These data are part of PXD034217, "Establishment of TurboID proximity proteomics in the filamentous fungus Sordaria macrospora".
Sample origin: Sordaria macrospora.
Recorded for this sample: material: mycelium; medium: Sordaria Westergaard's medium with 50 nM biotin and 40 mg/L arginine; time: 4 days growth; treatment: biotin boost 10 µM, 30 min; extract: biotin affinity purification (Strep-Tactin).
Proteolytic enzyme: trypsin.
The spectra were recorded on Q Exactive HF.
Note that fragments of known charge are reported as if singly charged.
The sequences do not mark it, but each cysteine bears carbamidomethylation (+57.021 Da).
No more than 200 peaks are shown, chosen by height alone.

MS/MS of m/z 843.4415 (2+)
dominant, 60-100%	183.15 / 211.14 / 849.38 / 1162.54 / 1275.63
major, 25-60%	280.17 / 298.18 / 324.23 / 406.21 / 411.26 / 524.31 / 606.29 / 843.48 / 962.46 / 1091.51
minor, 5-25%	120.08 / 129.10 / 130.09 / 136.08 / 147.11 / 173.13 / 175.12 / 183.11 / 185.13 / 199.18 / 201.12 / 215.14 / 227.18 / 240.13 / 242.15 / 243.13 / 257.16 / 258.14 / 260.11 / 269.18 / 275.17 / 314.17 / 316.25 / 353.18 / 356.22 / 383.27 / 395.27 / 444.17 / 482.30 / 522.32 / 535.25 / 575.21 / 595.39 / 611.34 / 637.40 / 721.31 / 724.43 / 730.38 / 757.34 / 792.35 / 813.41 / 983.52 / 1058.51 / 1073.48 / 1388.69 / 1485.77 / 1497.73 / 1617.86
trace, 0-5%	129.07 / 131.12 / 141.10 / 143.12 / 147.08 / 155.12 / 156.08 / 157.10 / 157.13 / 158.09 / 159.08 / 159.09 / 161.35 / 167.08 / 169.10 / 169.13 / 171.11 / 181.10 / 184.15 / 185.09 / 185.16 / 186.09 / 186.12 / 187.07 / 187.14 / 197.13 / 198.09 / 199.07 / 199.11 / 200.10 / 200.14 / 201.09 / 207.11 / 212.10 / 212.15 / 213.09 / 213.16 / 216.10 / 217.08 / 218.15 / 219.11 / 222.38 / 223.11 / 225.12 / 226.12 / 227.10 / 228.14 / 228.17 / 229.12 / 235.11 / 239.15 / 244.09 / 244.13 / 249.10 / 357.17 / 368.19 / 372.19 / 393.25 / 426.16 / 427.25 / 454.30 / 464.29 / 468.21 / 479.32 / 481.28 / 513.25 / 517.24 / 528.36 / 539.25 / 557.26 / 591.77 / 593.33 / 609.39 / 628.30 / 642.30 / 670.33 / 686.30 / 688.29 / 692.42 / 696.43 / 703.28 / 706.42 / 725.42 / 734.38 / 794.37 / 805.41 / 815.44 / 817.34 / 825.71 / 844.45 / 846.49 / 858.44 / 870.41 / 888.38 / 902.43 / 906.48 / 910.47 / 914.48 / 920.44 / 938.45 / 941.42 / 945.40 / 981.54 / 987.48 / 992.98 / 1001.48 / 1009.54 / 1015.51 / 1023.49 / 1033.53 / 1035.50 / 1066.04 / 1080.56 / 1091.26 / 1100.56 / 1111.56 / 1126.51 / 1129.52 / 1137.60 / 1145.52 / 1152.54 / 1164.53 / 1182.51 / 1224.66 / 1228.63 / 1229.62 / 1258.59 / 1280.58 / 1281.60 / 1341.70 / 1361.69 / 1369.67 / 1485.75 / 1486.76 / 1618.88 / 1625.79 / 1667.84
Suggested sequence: ISPILAEIGADAEMQK
Est. probability: 99%
Mass error: -1.3 ppm; Species: Sordaria macrospora; Stretches of unproven order: I1-S2
Explained peaks: 129.07 internal-GA, 129.10 y1-H2O, 130.09 y1-NH3, 143.12 internal-IG-CO, 147.11 y1, 157.10 internal-SP-CO, 157.13 internal-LA-CO, 159.08 internal-AD-CO, 167.08 internal-SP-H2O, 171.11 internal-IG, 173.13 a2, 183.11 b2-H2O, 183.15 internal-PI-CO, 184.15 internal-PI-CO isotope, 185.09 internal-SP, 185.13 internal-LA, 187.07 internal-AD, 199.18 internal-IL-CO, 201.09 internal-AE, 201.12 b2, 211.14 internal-PI, 212.15 internal-PI isotope, 215.14 internal-EI-CO, 225.12 internal-EI-H2O, 227.18 internal-IL, 242.15 internal-IGA, 243.13 internal-EI, 244.09 internal-GAD, 257.16 y2-H2O, 258.14 y2-NH3, 260.11 internal-MQ, 275.17 y2, 280.17 b3-H2O, 298.18 b3, 314.17 internal-LAE, 324.23 internal-PIL, 383.27 a4, 393.25 b4-H2O, 395.27 internal-PILA, 406.21 y3, 411.26 b4, 427.25 internal-ILAE, 517.24 y4-H2O, 524.31 internal-PILAE, 535.25 y4, 595.39 b6, 606.29 y5, 637.40 internal-PILAEI, 696.43 a7, 706.42 b7-H2O, 721.31 y6, 724.43 b7, 734.38 y14-H2O++, 792.35 y7, 849.38 y8, 962.46 y9, 1091.51 y10, 1145.52 y11-NH3, 1162.54 y11, 1258.59 y12-NH3, 1275.63 y12, 1388.69 y13, 1485.77 y14, 1486.76 y14 isotope